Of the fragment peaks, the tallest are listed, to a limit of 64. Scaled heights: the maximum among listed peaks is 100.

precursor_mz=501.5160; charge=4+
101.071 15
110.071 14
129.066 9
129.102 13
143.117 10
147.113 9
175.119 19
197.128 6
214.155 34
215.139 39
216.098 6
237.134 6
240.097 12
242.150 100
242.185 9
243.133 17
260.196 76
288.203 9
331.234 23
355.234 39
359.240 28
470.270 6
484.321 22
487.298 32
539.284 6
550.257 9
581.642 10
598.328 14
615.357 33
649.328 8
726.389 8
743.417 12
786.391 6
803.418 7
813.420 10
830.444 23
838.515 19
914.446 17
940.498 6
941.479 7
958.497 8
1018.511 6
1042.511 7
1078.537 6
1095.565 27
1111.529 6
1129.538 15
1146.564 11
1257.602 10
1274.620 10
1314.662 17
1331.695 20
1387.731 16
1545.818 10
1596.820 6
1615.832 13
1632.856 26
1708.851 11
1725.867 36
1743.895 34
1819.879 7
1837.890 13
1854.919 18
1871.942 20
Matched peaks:
175.119	y1 +R
288.203	y2 +L
359.240	y3 +A
487.298	y4 +Q
615.357	y5 +Q
743.417	y6 +Q
830.444	y7 +S
958.497	y8 +Q
1095.565	y9 +H
1331.695	y11 +HV
1545.818	y13 +TL
1632.856	y14 +S
243.133	b2 +LE
470.270	y4-17
598.328	y5-17
726.389	y6-17
813.420	y7-17
940.498	y8-18
941.479	y8-17
1078.537	y9-17
539.284	y9-18^2
1314.662	y11-17
1615.832	y14-17
1743.895	y15-17
1871.942	y16-18
215.139	a2
216.098	int QS
237.134	int HV
101.071	imm. Q
110.071	imm. H
Candidates, best first:
1. LEQSTLHVHQSQQQALR - 99%
Modifications: none
Formula: C84H139N29O28
Calculated mass: 2002.0344 Da
Mass error: +0.2 ppm
Intensity explained: 45%
Bonds covered: 13 of 16
Order taken from the database: L1-E2, T5-L6, H7-V8

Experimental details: Conditions of this sample: material: cells. The digestion used trypsin. The data come from Orbitrap Fusion Lumos.